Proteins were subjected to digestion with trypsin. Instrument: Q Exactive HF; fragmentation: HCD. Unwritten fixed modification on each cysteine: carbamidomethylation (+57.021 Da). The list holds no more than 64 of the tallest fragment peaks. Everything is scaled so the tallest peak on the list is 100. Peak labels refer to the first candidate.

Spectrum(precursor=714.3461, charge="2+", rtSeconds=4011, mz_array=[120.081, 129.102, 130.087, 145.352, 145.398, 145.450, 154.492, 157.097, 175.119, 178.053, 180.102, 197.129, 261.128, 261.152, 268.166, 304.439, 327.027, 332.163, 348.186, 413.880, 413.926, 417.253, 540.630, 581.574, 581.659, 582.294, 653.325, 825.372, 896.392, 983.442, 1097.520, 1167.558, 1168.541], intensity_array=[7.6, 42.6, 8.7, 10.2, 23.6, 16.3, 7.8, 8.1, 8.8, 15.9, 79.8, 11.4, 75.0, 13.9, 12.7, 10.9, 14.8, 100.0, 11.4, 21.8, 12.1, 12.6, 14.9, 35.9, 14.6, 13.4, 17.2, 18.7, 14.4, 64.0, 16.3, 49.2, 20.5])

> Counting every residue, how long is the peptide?
Residue count: 14.

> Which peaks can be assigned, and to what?
- 261.152: y2 +NK
- 348.186: y3 +S
- 582.294: y5 +YA
- 653.325: y6 +A
- 825.372: y8 +GD
- 983.442: y10 +SA
- 261.128: b2 +IM[+15.9949]
- 332.163: b3 +A
- 1167.558: b12
- 129.102: y1-18
- 130.087: y1-17
- 197.129: b2-64
- 268.166: b3-64

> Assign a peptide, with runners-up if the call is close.
IM[+15.9949]AISAGDAYASNK
Probability correct: 99%

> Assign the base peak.
At m/z 332.163: b3, corresponding to the first 3 residues (IMA), charge 1+.

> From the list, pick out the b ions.
b2, b3 and b12.

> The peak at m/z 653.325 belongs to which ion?
The annotation at m/z 653.325 is y6, which stands for the last 6 residues (AYASNK), charge 1+.